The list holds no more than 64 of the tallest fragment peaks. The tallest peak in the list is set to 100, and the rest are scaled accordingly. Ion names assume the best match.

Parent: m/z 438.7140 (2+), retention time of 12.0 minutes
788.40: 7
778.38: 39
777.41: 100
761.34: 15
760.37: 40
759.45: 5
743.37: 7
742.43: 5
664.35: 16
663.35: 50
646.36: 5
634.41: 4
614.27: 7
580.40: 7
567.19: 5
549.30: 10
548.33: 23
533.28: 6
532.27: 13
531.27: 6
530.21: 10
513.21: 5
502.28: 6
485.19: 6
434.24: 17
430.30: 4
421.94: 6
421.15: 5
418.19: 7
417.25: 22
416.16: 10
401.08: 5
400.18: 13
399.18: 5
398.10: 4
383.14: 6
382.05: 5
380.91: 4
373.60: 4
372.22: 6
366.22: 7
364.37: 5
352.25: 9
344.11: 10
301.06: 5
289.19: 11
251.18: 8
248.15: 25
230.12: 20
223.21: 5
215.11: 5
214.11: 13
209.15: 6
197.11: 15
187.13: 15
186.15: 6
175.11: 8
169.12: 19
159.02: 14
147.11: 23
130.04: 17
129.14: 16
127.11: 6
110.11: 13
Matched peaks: 129.14 -> y1-H2O, 130.04 -> y1-NH3, 147.11 -> y1, 159.02 -> immonium W, 186.15 -> a2, 197.11 -> b2-NH3, 214.11 -> b2, 230.12 -> y2-H2O, 248.15 -> y2, 301.06 -> a3, 416.16 -> y3-H2O, 417.25 -> y3-NH3, 418.19 -> y3-NH3 M+1, 434.24 -> y3, 548.33 -> y4, 549.30 -> y4 M+1, 646.36 -> y5-NH3, 663.35 -> y5, 664.35 -> y5 M+1, 760.37 -> y6-NH3, 761.34 -> y6-NH3 M+1, 777.41 -> y6, 778.38 -> y6 M+1
Assignment: VNDNWTK (very strong)
Modified residues: none
Monoisotopic mass: 875.4137 Da
Share of listed intensity explained: 63%
Bonds covered: 6 of 6
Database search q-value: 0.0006
Source protein: Peptidase C39-like domain-containing protein (Ccel_2796, B8I7M2)
Neutral mass: 875.413 Da

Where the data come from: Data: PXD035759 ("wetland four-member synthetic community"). Cleavage enzyme: trypsin. The instrument was LTQ Orbitrap Elite, and the fragmentation method was HCD. The fragment scans are low resolution (about ±0.5 m/z).